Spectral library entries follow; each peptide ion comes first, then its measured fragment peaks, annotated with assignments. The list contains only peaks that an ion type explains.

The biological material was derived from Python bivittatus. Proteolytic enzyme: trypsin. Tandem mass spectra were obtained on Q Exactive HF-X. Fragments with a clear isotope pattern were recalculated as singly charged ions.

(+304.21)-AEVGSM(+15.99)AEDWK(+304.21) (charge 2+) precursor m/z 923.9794
> 305.215 = 24 [whole tag]
> 348.257 = 9 [a(1)]
> 376.252 = 31 [b(1)]
> 451.320 = 47 [y(1)]
> 477.301 = 6 [a(2)]
> 505.294 = 43 [b(2)]
> 576.368 = 19 [a(3)]
> 604.363 = 34 [b(3)]
> 637.400 = 77 [y(2)]
> 661.384 = 12 [b(4)]
> 720.422 = 7 [a(5)]
> 748.416 = 14 [b(5)]
> 752.426 = 22 [y(3)]
> 831.454 = 8 [b(6)-CH4SO]
> 881.470 = 8 [y(4)]
> 895.453 = 6 [b(6)]
> 902.492 = 6 [b(7)-CH4SO]
> 914.967 = 5 [precursor-H2O^2]
> 952.508 = 14 [y(5)]
> 1031.533 = 10 [b(8)-CH4SO]
> 1035.544 = 8 [y(6)-CH4SO]
> 1095.535 = 5 [b(8)]
> 1122.576 = 6 [y(7)-CH4SO]
> 1146.560 = 43 [b(9)-CH4SO]
> 1179.598 = 24 [y(8)-CH4SO]
> 1210.558 = 23 [b(9)]
> 1243.597 = 9 [y(8)]
> 1278.668 = 12 [y(9)-CH4SO]
> 1332.642 = 6 [b(10)-CH4SO]
> 1407.709 = 8 [y(10)-CH4SO]
> 1846.948 = 100 [precursor]
Est. probability: 0.99

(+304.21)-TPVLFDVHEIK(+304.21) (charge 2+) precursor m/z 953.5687
> 110.072 = 14 [Imm-H]
> 305.214 = 35 [whole tag]
> 378.267 = 16 [a(1)]
> 406.262 = 100 [b(1)]
> 451.320 = 77 [y(1)]
> 564.404 = 40 [y(2)]
> 572.309 = 8 [internal PVLFD]
> 574.389 = 10 [a(3)]
> 602.383 = 27 [b(3)]
> 675.440 = 5 [y(3)-H2O]
> 693.446 = 29 [y(3)]
> 715.468 = 22 [b(4)]
> 830.506 = 44 [y(4)]
> 929.573 = 16 [y(5)]
> 977.563 = 22 [b(6)]
> 1044.603 = 17 [y(6)]
> 1076.631 = 24 [b(7)]
> 1191.669 = 17 [y(7)]
> 1213.694 = 17 [b(8)]
Est. probability: 0.99

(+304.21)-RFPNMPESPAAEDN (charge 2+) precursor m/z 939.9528
> 231.061 = 12 [y(2)-NH3]
> 240.134 = 15 [internal PAA]
> 248.088 = 27 [y(2)]
> 256.129 = 9 [internal SPA]
> 305.215 = 25 [whole tag]
> 314.135 = 8 [internal PES]
> 369.176 = 13 [internal PAAE]
> 461.315 = 26 [b(1)]
> 484.204 = 19 [internal PAAED]
> 580.390 = 15 [a(2)]
> 599.232 = 11 [y(6)-NH3]
> 608.384 = 11 [b(2)]
> 616.258 = 42 [y(6)]
> 802.454 = 13 [b(4)-NH3]
> 819.481 = 19 [b(4)]
> 922.524 = 62 [a(5)]
> 931.446 = 14 [precursor-NH3^2]
> 933.494 = 9 [b(5)-NH3]
> 950.518 = 18 [b(5)]
> 1047.573 = 9 [b(6)]
> 1148.619 = 44 [a(7)]
> 1176.616 = 100 [b(7)]
> 1235.651 = 51 [a(8)]
> 1245.634 = 36 [b(8)-H2O]
> 1263.646 = 55 [b(8)]
> 1264.650 = 56 [b(8)+i]
> 1360.697 = 14 [b(9)]
> 1403.745 = 59 [a(10)]
> 1431.736 = 97 [b(10)]
Est. probability: 0.99

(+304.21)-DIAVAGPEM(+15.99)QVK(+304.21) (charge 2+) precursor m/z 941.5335
> 305.214 = 16 [whole tag]
> 420.242 = 62 [b(1)]
> 451.320 = 73 [y(1)]
> 505.330 = 9 [a(2)]
> 533.326 = 36 [b(2)]
> 550.389 = 22 [y(2)]
> 576.367 = 6 [a(3)]
> 604.363 = 80 [b(3)]
> 675.436 = 15 [a(4)]
> 678.447 = 13 [y(3)]
> 703.431 = 78 [b(4)]
> 761.485 = 14 [y(4)-CH4SO]
> 774.468 = 64 [b(5)]
> 825.483 = 6 [y(4)]
> 831.490 = 36 [b(6)]
> 987.580 = 23 [y(6)-CH4SO]
> 1044.601 = 44 [y(7)-CH4SO]
> 1051.577 = 13 [y(6)]
> 1057.584 = 14 [b(8)]
> 1108.600 = 25 [y(7)]
> 1115.638 = 41 [y(8)-CH4SO]
> 1179.636 = 24 [y(8)]
> 1214.710 = 12 [y(9)-CH4SO]
> 1268.681 = 8 [b(10)-CH4SO]
> 1278.703 = 8 [y(9)]
> 1285.743 = 12 [y(10)-CH4SO]
> 1349.740 = 6 [y(10)]
> 1367.750 = 9 [b(11)-CH4SO]
> 1398.827 = 9 [y(11)-CH4SO]
> 1413.734 = 28 [b(11)-H2O]
> 1431.748 = 6 [b(11)]
> 1882.057 = 100 [precursor]
Est. probability: 0.99